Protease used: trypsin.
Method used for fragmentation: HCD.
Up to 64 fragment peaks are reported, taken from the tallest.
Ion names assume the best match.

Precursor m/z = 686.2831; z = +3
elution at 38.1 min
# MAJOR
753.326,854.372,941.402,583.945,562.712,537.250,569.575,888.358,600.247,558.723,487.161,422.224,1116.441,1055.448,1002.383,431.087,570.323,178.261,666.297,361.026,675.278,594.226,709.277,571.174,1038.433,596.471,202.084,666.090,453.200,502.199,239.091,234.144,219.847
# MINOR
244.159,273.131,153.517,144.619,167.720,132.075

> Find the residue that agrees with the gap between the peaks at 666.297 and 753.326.
The residue matching the gap of 87.029 is serine (S), residue mass 87.032.

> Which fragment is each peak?
y2 +SK = 234.14, y4 +TS = 422.22, y5 +D = 537.25, y6 +E = 666.30, y7 +S = 753.33, y8 +T = 854.37, y9 +S = 941.40, y10 +N = 1055.45, b4 = 487.16, b5 +I = 600.25, b8 +SNS = 888.36, b9 +N = 1002.38, b10 +N = 1116.44, b10^2+ = 558.72, y10-NH3 = 1038.43

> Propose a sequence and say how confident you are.
1. DSM[Oxidation]HISNSNNSTSEDTSSK: near certain, 99%